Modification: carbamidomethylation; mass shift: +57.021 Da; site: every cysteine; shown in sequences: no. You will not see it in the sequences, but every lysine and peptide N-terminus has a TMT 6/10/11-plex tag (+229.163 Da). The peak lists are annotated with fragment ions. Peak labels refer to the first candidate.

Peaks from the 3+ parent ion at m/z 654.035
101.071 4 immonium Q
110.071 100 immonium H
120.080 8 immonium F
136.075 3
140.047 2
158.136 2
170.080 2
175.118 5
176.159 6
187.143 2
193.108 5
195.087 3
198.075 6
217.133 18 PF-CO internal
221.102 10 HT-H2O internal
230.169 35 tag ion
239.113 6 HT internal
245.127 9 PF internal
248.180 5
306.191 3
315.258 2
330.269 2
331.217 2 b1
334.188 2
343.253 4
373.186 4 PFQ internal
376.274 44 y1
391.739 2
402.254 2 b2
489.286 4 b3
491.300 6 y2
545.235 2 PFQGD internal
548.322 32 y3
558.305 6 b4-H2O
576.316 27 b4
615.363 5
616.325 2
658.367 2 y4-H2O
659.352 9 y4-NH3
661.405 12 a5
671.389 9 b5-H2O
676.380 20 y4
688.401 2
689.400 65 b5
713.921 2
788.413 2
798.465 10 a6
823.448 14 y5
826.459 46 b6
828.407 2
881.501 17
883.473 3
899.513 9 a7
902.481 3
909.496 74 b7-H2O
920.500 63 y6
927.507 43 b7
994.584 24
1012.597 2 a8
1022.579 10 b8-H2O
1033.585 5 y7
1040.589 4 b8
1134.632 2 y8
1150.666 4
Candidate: TASSLHTLPFQGDK (prob. 0.99)
Molecular formula: C82[13C]8H144N20[15N]2O26; Cleavages seen: 13 of 13; Organism: Nematostella vectensis; Neutral mass: 1959.083 Da; Stretches of unproven order: none

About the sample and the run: The sample material stems from Nematostella vectensis. The sample: material: decellularized mesoglea (extracellular matrix). The peptides result from digestion with trypsin. For these measurements the instrument was Q Exactive.